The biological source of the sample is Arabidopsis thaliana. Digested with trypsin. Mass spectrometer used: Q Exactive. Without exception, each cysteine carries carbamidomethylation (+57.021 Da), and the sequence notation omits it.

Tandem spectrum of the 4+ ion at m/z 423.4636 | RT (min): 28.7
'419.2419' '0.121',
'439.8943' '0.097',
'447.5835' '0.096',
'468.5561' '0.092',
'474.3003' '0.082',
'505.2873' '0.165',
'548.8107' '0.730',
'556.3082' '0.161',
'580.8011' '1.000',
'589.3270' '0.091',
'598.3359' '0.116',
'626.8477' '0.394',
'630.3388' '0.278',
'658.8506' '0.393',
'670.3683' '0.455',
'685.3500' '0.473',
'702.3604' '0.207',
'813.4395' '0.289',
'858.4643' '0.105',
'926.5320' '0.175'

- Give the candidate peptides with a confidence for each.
  TDASGVSM[Oxidation]LKEHLMR [confident]

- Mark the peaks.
  419.2419: y(3) +LMR, 556.3082: y(4) +H, 685.3500: y(5) +E, 813.4395: y(6) +K, 926.5320: y(7) +L, 580.8011: y(9)++ +SM[Oxidation], 630.3388: y(10)++ +V, 658.8506: y(11)++ +G, 702.3604: y(12)++ +S, 598.3359: y(10)-CH4SO++, 626.8477: y(11)-CH4SO++, 670.3683: y(12)-CH4SO++

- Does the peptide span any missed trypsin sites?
  Yes: after K10 (1 in all).